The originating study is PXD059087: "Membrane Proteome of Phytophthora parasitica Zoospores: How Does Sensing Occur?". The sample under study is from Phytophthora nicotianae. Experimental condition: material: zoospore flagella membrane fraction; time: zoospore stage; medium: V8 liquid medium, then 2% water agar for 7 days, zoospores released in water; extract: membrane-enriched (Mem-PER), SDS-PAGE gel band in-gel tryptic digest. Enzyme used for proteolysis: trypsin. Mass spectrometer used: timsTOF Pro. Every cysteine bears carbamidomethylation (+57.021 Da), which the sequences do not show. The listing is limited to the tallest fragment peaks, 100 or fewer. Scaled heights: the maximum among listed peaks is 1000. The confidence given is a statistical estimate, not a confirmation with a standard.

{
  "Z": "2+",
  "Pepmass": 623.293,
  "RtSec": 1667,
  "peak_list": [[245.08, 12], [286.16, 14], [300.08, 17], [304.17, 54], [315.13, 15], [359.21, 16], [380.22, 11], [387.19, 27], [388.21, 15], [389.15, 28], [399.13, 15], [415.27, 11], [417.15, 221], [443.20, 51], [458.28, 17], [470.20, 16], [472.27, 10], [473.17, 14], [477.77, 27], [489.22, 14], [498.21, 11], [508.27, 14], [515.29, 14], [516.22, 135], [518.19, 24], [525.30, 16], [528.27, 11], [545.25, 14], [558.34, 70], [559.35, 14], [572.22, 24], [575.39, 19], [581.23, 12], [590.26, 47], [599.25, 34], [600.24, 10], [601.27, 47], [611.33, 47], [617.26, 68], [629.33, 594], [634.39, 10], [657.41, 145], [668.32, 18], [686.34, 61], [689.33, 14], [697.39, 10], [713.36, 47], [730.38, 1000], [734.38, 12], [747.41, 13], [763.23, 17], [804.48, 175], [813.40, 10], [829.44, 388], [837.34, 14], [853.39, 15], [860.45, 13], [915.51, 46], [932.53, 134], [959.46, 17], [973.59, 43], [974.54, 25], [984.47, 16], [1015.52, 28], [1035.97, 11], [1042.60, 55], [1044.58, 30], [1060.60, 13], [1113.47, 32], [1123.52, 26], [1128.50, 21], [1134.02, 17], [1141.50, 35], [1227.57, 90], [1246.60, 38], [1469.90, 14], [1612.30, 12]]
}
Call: DDWVTPIDER (confidence 90%)
Modified residues: none
Formula: C54H80N14O20
Calculated mass: 1244.5673 Da
Intensity explained: 57%
Cleavages seen: 4 of 9
Neutral mass: 1244.571 Da
Stretches of unproven order: P6-R10
Annotation:
y5: 629.33
y6: 730.38
y7: 829.44
y8: 1015.52
y8(2+): 508.27
b3: 417.15
b4: 516.22
b5: 617.26
b3-H2O: 399.13
b4-H2O: 498.21
b5-H2O: 599.25
a3: 389.15
internal DE: 245.08
internal WV: 286.16
Probably mixed in: DAQQFVAQAIR (2+), giving b3 315.13, y5 558.34, y6 657.41, b6 689.33, y7 804.48, y8 932.53, b9 959.46, y9 1060.60